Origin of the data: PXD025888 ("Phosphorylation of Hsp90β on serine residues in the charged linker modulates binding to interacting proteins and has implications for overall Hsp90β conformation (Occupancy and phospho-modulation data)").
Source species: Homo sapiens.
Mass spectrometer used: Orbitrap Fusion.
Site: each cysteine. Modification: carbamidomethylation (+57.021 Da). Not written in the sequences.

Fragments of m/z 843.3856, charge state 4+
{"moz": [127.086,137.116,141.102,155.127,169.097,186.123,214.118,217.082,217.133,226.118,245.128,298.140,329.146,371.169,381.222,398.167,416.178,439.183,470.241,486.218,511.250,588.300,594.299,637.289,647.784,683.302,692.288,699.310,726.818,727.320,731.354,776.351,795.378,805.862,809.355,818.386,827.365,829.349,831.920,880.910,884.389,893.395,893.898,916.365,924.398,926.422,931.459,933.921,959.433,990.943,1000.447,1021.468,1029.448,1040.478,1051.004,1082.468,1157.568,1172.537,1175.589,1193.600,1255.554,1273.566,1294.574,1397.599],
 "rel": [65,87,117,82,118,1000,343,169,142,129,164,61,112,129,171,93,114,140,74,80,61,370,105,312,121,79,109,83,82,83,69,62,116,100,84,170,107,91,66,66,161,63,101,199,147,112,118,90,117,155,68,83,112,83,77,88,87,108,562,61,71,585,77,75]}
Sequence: not identified
Measured neutral mass: 3369.513 Da